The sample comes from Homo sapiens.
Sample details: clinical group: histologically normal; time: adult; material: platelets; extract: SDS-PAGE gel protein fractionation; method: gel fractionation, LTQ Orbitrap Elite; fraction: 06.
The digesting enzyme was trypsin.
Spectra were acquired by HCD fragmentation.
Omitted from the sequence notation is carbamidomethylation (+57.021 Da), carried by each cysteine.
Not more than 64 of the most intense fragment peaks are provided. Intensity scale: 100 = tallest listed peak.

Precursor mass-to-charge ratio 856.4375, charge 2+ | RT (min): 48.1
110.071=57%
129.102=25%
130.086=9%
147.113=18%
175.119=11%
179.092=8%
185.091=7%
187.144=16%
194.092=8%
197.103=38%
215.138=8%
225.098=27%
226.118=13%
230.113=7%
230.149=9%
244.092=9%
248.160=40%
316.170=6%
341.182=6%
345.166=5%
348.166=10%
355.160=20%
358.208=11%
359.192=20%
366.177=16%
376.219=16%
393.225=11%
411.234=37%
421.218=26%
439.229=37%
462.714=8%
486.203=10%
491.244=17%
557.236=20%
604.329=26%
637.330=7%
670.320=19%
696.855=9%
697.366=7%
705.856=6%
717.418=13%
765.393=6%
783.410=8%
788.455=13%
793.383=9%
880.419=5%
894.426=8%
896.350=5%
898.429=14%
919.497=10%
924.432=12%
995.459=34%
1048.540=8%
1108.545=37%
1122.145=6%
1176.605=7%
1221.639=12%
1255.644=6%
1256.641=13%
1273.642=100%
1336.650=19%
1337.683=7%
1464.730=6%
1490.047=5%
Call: TLSHPQQ(+0.98)MALLDQTK - 80% or TLSHPQ(+0.98)QMALLDQTK - 15%
Peak annotations, taking the likeliest candidate: 110.071 imm H, 129.102 y(1)-H2O, 130.086 y(1)-NH3, 147.113 y(1), 187.144 a(2), 197.103 int SH-CO, 215.138 b(2), 225.098 int SH, 226.118 int PQ, 230.113 int QT, 230.149 y(2)-H2O, 244.092 int DQ, 248.160 y(2), 316.170 int MAL, 355.160 int PQQ(+0.98), 358.208 y(3)-H2O, 359.192 y(3)-NH3, 376.219 y(3), 411.234 a(4), 421.218 b(4)-H2O, 439.229 b(4), 462.714 b(8)^2, 486.203 int PQQ(+0.98)M, 491.244 y(4), 557.236 int PQQ(+0.98)MA, 604.329 y(5), 637.330 y(11)^2, 670.320 int PQQ(+0.98)MAL, 696.855 y(12)-H2O^2, 705.856 y(12)^2, 717.418 y(6), 765.393 a(7), 788.455 y(7), 793.383 b(7), 919.497 y(8), 924.432 b(8), 995.459 b(9), 1048.540 y(9), 1108.545 b(10), 1176.605 y(10), 1221.639 b(11), 1255.644 y(11)-H2O, 1256.641 y(11)-NH3, 1273.642 y(11), 1336.650 b(12), 1464.730 b(13)